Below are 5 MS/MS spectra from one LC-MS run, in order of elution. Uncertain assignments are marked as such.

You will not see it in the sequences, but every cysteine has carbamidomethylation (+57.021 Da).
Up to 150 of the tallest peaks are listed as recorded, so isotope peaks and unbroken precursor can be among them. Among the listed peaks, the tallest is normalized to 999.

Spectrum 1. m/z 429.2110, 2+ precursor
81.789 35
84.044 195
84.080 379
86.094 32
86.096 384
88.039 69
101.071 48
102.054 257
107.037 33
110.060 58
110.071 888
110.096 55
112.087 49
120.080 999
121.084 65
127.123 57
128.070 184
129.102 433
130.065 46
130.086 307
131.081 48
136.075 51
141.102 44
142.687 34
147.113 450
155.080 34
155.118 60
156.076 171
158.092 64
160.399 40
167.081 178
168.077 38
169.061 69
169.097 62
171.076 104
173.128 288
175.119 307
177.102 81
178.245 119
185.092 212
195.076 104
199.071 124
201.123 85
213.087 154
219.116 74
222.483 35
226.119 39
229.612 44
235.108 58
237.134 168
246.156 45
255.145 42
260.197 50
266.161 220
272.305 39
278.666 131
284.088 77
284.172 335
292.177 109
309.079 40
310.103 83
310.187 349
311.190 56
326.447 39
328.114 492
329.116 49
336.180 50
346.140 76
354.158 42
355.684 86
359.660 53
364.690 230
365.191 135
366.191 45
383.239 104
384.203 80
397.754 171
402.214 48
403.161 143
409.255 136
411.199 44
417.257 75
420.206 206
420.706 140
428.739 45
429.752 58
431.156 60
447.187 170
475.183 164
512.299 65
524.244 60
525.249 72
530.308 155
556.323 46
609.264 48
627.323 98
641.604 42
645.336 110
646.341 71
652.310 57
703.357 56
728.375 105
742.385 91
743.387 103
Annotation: none
Plausible peptides: none found

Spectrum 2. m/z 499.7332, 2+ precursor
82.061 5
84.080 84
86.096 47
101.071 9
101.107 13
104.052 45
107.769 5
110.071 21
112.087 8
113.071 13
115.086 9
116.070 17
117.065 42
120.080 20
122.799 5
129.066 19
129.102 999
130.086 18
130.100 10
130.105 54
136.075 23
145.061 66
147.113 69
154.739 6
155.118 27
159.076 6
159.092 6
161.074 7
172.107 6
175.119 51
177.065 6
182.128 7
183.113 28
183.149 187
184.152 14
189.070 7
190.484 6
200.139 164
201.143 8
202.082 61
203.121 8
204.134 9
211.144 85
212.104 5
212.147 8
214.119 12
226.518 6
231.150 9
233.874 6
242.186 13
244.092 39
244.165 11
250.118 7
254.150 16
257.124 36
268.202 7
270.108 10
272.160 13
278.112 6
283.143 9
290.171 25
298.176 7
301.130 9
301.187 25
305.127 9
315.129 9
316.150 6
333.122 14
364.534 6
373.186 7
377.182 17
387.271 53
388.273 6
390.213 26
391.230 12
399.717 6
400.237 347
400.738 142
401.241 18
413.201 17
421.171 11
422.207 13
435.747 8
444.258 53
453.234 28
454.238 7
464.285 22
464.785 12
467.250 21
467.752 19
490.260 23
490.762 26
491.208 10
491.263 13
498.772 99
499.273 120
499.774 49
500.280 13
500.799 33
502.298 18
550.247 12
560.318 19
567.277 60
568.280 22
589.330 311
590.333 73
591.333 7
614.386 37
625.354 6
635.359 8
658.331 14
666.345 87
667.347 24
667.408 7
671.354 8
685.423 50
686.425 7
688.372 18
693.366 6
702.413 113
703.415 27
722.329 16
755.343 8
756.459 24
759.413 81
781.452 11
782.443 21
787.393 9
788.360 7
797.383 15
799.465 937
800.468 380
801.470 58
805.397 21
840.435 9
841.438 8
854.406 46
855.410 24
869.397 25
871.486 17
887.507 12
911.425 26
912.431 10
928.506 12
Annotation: 84.080 imm(K-NH3), 101.107 imm(K), 104.052 imm(M), 117.065 a2, 129.102 y1-H2O, 130.086 y1-NH3, 130.105 y1-H2O iso1, 136.075 imm(Y), 145.061 b2, 147.113 y1, 202.082 b3, 272.160 y2-H2O, 290.171 y2, 305.127 a4, 333.122 b4, 453.234 y3, 454.238 y3 iso1, 550.247 y4-NH3, 567.277 y4, 568.280 y4 iso1, 666.345 y5, 667.347 y5 iso1, 797.383 y6, 854.406 y7, 855.410 y7 iso1, 911.425 y8, 912.431 y8 iso1
Plausible peptides:
1) SGGMVNYE[Methyl]K: 0.40

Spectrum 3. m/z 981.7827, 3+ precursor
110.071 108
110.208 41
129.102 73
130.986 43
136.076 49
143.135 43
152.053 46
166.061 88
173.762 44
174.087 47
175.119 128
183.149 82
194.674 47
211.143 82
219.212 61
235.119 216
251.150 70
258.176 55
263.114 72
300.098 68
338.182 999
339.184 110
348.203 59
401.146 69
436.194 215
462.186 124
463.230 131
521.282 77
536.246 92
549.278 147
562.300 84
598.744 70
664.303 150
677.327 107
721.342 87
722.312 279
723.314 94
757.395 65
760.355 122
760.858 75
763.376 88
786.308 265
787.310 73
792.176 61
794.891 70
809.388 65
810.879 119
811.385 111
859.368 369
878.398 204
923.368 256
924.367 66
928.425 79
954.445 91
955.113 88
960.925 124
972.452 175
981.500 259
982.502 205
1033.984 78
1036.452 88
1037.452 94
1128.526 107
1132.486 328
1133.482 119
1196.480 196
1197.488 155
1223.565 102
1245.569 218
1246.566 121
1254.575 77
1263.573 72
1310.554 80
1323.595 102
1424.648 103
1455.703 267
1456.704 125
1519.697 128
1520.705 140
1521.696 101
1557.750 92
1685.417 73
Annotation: 110.071 imm(H), 136.076 imm(Y), 174.087 a2, 175.119 y1, 183.149 PI-CO internal, 211.143 PI internal, 235.119 PH internal, 251.150 HL internal, 338.182 y2, 339.184 y2 iso1, 348.203 PHL internal, 436.194 b4, 462.186 y7²⁺, 463.230 PHLD internal, 521.282 a5, 536.246 y4-CH4SO, 549.278 b5, 562.300 PHLDV internal, 598.744 y9²⁺, 664.303 b6, 677.327 PHLDVD internal, 722.312 y6-CH4SO, 723.314 y6-CH4SO iso1, 760.355 y12²⁺, 760.858 y12²⁺ iso1, 763.376 b7, 786.308 y6, 787.310 y6 iso1, 809.388 b14-NH3²⁺, 810.879 y13²⁺, 811.385 y13²⁺ iso1, 859.368 y7-CH4SO, 878.398 b8, 923.368 y7, 924.367 y7 iso1, 954.445 b16²⁺, 960.925 y15-NH3²⁺, 972.452 y8-CH4SO, 1036.452 y8, 1037.452 y8 iso1, 1132.486 y9-CH4SO, 1133.482 y9-CH4SO iso1, 1196.480 y9, 1197.488 y9 iso1, 1245.569 y20-H2O²⁺, 1254.575 y20²⁺, 1323.595 b11, 1424.648 b12, 1455.703 y12-CH4SO, 1456.704 y12-CH4SO iso1, 1519.697 y12, 1520.705 y12 iso1, 1521.696 y12 iso2
Plausible peptides:
1) NSPHLDVDKW[Oxidation]DTPILCIHGEM[Oxidation]DYR: 0.70

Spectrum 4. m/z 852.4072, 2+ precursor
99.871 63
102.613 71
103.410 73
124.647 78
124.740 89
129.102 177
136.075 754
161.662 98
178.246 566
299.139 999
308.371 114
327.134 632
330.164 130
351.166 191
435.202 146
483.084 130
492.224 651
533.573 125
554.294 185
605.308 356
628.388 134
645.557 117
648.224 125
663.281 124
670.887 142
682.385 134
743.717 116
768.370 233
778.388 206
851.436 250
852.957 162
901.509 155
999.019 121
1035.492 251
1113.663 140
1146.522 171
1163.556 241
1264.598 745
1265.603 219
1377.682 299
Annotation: 129.102 y1-H2O, 136.075 imm(Y), 299.139 a2, 327.134 b2, 435.202 y4, 492.224 y5, 605.308 y6, 768.370 y7, 1035.492 y10, 1146.522 y11-NH3, 1163.556 y11, 1264.598 y12, 1265.603 y12 iso1, 1377.682 y13
Plausible peptides:
1) YYITQN[Ammonia-loss]GLYLGAGCK: 0.70

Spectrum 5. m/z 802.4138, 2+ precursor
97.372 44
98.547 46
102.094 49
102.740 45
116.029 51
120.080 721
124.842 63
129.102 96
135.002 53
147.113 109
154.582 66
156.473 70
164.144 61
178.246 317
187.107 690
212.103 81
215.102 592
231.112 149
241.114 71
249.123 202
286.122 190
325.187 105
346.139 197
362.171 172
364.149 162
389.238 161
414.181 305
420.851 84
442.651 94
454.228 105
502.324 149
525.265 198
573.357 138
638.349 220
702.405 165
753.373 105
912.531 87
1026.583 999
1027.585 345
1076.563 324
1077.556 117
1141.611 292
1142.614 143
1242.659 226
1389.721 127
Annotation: 120.080 imm(F), 129.102 y1-H2O, 147.113 y1, 187.107 a2, 212.103 PN internal, 215.102 b2, 231.112 FT-H2O internal, 249.123 FT internal, 325.187 PNL internal, 346.139 FTD-H2O internal, 362.171 b3, 364.149 FTD internal, 389.238 y3, 454.228 PNLQ[Deamidated] internal, 502.324 y4, 525.265 PNLQ[Deamidated]A internal, 573.357 y5, 638.349 PNLQ[Deamidated]AI internal, 702.405 y6, 1026.583 y9, 1027.585 y9 iso1, 1141.611 y10, 1142.614 y10 iso1, 1242.659 y11, 1389.721 y12
Plausible peptides:
1) DVFTDPNLQ[Deamidated]AIIEK: 0.95
2) DVFTDPN[Deamidated]LQAIIEK: 0.05
Formula: C72H114N16O25 | Share of listed intensity explained: 74% | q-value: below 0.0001 | Stretches of unproven order: D1-V2, P6-L8, I12-E13

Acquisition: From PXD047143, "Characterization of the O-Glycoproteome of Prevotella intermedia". The material is from Prevotella intermedia ATCC 25611 = DSM 20706. Sample conditions: strain: ATCC 25611. Digestion: trypsin. Tandem mass spectra were obtained on Orbitrap Fusion Lumos.